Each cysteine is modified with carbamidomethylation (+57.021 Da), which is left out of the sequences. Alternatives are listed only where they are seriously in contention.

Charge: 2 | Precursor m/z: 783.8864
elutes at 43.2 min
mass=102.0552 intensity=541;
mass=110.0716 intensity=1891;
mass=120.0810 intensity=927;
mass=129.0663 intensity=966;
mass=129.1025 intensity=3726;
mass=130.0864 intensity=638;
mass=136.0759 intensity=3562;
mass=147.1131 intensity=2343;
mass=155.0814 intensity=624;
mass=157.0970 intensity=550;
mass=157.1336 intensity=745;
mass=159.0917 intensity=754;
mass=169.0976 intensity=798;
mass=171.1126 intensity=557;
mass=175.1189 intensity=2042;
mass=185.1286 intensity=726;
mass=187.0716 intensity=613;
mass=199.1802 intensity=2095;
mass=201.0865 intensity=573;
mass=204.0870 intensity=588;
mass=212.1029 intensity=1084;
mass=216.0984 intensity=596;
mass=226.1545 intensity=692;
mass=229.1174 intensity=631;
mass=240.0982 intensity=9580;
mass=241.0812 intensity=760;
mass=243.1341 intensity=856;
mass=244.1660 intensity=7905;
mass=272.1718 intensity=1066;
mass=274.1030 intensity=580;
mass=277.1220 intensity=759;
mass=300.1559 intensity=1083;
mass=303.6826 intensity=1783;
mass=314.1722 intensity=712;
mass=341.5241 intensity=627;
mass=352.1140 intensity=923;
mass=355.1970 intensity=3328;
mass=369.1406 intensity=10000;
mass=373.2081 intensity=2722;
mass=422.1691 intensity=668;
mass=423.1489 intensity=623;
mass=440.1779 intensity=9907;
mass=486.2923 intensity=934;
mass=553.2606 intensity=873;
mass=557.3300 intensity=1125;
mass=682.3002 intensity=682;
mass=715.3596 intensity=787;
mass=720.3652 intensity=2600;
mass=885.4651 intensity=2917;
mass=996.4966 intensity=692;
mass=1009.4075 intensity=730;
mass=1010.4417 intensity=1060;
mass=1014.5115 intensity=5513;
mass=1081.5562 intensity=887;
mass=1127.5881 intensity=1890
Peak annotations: 147.1131 [y1 +K]; 244.1660 [y2 +P]; 373.2081 [y3 +E]; 486.2923 [y4 +L]; 557.3300 [y5 +A]; 885.4651 [y8 +EQA]; 1014.5115 [y9 +E]; 1127.5881 [y10 +L]; 240.0982 [b2 +[Gln->pyro-Glu]-QQ]; 369.1406 [b3 +E]; 440.1779 [b4 +A]; 553.2606 [b5 +L]; 682.3002 [b6 +E]; 1010.4417 [b9 +EQA]; 129.1025 [y1-H2O]; 130.0864 [y1-NH3]; 226.1545 [y2-H2O]; 355.1970 [y3-H2O]; 996.4966 [y9-H2O]; 352.1140 [b3-NH3]; 422.1691 [b4-H2O]; 423.1489 [b4-NH3]; 212.1029 [a2]; 157.1336 [int(AL-CO)]; 185.1286 [int(AL)]; 201.0865 [int(EA)]; 243.1341 [int(LE)]; 314.1722 [int(EAL)]; 102.0552 [imm(E)]
Likeliest peptide: [Gln->pyro-Glu]-QQEALEEQAALEPK - 99%
Mods: cyclisation to pyroglutamate on the N-terminus
Theoretical neutral mass: 1565.7573 Da
Mass error: +0.6 ppm
Intensity explained: 72%
From protein: CDK5 regulatory subunit-associated protein 3 (CDK5RAP3, Q96JB5)
Location: 458-471
Precursor neutral mass: 1565.758 Da
Residues whose order the peaks leave open: Q1-Q2, E7-A9

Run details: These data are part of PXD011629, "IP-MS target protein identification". The sample: material: SDS-PAGE gel band of immunoprecipitate; treatment: immunoprecipitation with monoclonal antibody; extract: antibody pull-down, in-gel digest. The digest was prepared with trypsin. Peptide fragmentation: HCD.